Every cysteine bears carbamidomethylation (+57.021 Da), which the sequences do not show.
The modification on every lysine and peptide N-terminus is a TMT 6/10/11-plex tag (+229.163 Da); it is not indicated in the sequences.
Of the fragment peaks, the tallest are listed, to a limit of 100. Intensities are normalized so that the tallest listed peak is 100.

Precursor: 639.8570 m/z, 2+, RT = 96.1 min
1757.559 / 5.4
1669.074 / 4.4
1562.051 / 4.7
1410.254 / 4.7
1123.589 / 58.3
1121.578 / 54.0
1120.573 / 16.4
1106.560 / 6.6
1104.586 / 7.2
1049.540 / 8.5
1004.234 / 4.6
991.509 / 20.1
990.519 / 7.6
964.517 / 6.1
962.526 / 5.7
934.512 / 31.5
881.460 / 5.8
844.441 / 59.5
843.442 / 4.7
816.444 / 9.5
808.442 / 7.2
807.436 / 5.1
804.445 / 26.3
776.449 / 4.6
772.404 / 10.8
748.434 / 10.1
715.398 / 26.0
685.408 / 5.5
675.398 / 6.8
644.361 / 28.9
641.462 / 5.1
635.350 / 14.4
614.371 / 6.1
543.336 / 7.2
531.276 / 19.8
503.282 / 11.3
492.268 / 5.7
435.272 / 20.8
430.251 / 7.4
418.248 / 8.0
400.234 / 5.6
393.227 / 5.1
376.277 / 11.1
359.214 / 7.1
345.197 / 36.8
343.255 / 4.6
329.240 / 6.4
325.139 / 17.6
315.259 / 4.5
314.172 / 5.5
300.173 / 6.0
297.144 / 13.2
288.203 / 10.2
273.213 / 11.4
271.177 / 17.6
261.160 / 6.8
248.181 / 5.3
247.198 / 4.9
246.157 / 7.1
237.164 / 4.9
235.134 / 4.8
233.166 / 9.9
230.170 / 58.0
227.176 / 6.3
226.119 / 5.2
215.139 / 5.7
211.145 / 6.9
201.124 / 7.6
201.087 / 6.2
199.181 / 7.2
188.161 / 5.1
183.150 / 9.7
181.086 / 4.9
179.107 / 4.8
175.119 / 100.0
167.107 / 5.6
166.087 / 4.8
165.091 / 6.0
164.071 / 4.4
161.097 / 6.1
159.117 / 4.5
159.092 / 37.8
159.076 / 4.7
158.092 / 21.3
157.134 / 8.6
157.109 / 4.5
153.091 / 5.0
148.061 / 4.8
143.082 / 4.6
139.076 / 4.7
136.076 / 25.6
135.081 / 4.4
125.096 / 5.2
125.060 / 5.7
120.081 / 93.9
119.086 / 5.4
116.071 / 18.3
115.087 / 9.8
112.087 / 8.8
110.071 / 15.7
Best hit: DWLAEFLR - 99%
Modifications: only the fixed ones
Error: +1.8 ppm
Bonds covered: 7 of 7
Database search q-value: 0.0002
Protein's organism: Synechococcus elongatus
Neutral mass: 1277.699 Da
Residues whose order the peaks leave open: none
Identified fragments: 112.09 -> immonium R-NH3 | 120.08 -> immonium F | 157.11 -> y1-H2O | 158.09 -> y1-NH3 | 159.09 -> immonium W | 175.12 -> y1 | 201.09 -> internal-AE | 230.17 -> whole tag | 233.17 -> internal-FL-CO | 261.16 -> internal-FL | 271.18 -> y2-NH3 | 288.20 -> y2 | 300.17 -> internal-WL | 314.17 -> internal-LAE | 345.20 -> b1 | 418.25 -> y3-NH3 | 435.27 -> y3 | 503.28 -> a2 | 531.28 -> b2 | 635.35 -> y5 | 644.36 -> b3 | 715.40 -> b4 | 748.43 -> y6 | 816.44 -> a5 | 844.44 -> b5 | 934.51 -> y7 | 991.51 -> b6 | 1104.59 -> b7

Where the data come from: This sample is of Synechococcus elongatus PCC 7942 = FACHB-805 origin. The study asks how the circadian clock controls glycogen metabolism in the cyanobacterium Synechococcus elongatus PCC 7942, focusing on rhythmic condensation of glycogen synthase GlgA. Cells collected at dawn and dusk were separated into insoluble pellet and soluble supernatant fractions, and their proteomes were compared by TMT-labelled quantitative proteomics. Cleaved with trypsin. How were the spectra acquired? On Orbitrap Fusion Lumos, using HCD.